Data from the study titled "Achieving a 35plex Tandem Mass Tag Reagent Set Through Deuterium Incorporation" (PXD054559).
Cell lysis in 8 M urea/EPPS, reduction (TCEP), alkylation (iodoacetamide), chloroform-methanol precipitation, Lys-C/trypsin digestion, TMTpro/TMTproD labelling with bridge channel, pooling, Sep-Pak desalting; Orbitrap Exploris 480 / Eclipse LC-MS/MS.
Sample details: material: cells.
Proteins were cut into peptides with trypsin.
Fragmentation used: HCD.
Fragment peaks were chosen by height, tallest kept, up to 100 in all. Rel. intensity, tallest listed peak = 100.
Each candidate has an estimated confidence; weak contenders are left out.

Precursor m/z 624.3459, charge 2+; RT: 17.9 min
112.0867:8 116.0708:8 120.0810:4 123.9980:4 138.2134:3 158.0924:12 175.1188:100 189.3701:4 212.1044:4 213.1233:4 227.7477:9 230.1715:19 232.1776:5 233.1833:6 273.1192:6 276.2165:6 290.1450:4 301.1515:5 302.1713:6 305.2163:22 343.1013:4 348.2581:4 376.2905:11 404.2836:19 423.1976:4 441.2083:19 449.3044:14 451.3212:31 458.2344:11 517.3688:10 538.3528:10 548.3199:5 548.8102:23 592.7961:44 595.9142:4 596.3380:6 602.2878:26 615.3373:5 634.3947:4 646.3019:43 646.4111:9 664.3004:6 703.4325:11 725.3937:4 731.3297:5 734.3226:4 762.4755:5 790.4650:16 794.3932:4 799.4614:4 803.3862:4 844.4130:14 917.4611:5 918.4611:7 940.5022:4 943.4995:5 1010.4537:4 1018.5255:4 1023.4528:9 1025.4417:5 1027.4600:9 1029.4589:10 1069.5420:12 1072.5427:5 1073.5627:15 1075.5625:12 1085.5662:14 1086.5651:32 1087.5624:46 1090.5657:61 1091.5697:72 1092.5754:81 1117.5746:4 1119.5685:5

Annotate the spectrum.
112.0867 (immonium R-NH3), 158.0924 (y1-NH3), 175.1188 (y1), 273.1192 (y2-NH3), 290.1450 (y2), 305.2163 (cleaved tag), 376.2905 (a1), 404.2836 (b1), 441.2083 (y4-NH3), 458.2344 (y4), 517.3688 (b2), 602.2878 (y6), 615.3373 (precursor-H2O^2), 646.4111 (b3), 703.4325 (b4), 731.3297 (y7), 790.4650 (b5), 844.4130 (y8), 1073.5627 (b8)

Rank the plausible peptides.
(tmtpro)-VIEGSPADR (prob. 90%)

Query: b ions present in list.
b1, b2, b3, b4, b5 and b8.

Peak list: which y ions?
y1, y2, y4, y6, y7 and y8.

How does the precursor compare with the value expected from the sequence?
Referenced to the computed m/z of 624.3494, the error is -5.6 ppm.

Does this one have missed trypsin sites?
No, none.